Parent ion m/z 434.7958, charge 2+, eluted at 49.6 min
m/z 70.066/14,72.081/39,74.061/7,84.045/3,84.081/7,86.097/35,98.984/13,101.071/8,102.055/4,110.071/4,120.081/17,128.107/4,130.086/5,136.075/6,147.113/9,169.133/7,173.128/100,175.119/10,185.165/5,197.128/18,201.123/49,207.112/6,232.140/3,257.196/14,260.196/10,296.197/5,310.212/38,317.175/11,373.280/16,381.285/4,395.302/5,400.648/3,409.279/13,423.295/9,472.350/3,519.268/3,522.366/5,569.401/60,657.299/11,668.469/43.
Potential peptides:
* TVVPVLLK	99%
Formula: C42H77N9O10
Monoisotopic mass: 867.5793 Da
Error: -2.6 ppm
Cleavages seen: 6 of 7
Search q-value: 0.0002
Species: Schistosoma mansoni
Precursor neutral mass: 867.577 Da
Residues whose order the peaks leave open: T1-V2
Matched peaks: 70.066 -> P immonium | 72.081 -> V immonium | 74.061 -> a1 | 84.081 -> K-NH3 immonium | 86.097 -> L/I immonium | 130.086 -> y1-NH3 | 147.113 -> y1 | 169.133 -> int VP-CO | 173.128 -> a2 | 197.128 -> int VP | 201.123 -> b2 | 260.196 -> y2 | 296.197 -> int VVP | 310.212 -> int PVL | 373.280 -> y3 | 409.279 -> int VPVL | 423.295 -> int PVLL | 472.350 -> y4 | 569.401 -> y5 | 668.469 -> y6

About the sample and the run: The sample was sourced from Schistosoma mansoni. Sample conditions: material: esophageal fragment of adult worm; time: adult, 45 days after mouse infection. The protease used was trypsin. The measurements were made on Q Exactive HF.